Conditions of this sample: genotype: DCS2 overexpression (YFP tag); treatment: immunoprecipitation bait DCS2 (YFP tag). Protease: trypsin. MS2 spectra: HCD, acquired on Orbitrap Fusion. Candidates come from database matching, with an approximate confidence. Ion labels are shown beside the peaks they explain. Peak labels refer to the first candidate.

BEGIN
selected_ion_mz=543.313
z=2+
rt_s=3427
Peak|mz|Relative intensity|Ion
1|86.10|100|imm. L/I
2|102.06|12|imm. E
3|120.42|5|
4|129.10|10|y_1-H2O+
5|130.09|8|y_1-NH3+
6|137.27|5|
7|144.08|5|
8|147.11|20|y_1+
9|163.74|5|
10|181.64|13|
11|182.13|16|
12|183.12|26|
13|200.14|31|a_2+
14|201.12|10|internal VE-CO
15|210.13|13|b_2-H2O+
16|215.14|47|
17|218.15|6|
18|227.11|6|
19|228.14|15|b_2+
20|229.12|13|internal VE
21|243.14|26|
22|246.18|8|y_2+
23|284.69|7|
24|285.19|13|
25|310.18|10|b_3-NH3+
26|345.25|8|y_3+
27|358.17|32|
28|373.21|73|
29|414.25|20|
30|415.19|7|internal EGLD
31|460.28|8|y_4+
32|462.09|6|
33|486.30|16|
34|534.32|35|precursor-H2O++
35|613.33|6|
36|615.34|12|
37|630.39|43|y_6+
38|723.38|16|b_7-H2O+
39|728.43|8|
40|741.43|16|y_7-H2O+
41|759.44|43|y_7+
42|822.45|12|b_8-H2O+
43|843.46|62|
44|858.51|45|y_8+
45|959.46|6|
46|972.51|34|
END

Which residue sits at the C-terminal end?
Residue: lysine (K).

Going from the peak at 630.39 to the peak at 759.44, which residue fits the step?
The spacing comes out at 129.05. That corresponds to glutamate (E), residue mass 129.04.

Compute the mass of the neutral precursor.
It comes to 1084.611 Da, via (m/z − 1.00728) × 2.

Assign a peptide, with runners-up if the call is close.
QVVEGLDVVK
Posterior probability: 0.99

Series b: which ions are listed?
b2.

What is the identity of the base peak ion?
For m/z 86.10, the assignment is imm. L/I: the immonium ion of leucine or isoleucine.

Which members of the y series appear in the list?
y1, y2, y3, y4, y6, y7 and y8.